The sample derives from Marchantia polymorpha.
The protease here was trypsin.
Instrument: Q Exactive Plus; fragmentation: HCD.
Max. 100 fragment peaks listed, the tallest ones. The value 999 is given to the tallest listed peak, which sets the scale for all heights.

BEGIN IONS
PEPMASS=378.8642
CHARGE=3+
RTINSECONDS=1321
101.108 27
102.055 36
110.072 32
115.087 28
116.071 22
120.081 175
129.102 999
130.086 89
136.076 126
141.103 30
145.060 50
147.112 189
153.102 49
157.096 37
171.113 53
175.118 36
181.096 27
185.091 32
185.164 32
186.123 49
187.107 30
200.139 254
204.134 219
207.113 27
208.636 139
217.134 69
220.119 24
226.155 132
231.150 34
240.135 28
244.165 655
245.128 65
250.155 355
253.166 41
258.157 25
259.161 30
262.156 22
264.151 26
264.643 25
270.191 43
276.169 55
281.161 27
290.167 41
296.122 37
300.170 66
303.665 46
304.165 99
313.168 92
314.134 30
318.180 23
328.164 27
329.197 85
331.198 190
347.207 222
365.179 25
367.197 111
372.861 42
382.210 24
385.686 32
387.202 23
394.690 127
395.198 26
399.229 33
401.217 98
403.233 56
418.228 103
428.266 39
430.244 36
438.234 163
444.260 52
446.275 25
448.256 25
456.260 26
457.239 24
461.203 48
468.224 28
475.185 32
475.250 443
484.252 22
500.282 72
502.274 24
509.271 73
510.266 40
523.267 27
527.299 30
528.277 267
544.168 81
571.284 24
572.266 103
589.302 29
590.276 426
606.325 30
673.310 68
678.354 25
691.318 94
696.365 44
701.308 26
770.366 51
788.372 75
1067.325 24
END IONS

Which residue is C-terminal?
Lysine, K.

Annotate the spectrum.
  147.112 y1
  244.165 y2
  331.198 y3
  418.228 y4
  475.250 y5
  590.276 y6
  691.318 y7
  788.372 y8
  394.690 y8^2+
  468.224 y9^2+
  200.139 b2
  347.207 b3
  444.260 b4
  129.102 y1-H2O
  130.086 y1-NH3
  226.155 y2-H2O
  157.096 y3-H2O^2+
  457.239 y5-H2O
  572.266 y6-H2O
  673.310 y7-H2O
  770.366 y8-H2O
  385.686 y8-H2O^2+
  523.267 y10-H2O^2+
  329.197 b3-H2O
  527.299 b5-H2O
  528.277 b5-NH3
  264.151 b5-H2O^2+
  264.643 b5-NH3^2+
  372.861 p-H2O^3+
  145.060 int(GS)
  185.091 int(SP)
  217.134 int(FP-CO)
  245.128 int(FP)
  276.169 int(KF)
  296.122 int(PTD-H2O)
  314.134 int(PTD)
  461.203 int(FPTD)
  101.108 immonium K
  120.081 immonium F

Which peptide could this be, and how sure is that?
AKFPTDGSSPK - 99%

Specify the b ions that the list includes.
b2, b3 and b4.

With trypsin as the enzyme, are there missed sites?
Number missed: 1, directly after K2.

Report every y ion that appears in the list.
y1, y2, y3, y4, y5, y6, y7, y8 and y9.

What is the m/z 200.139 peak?
Identity of m/z 200.139: b2 - the first 2 residues (AK), charge 1+.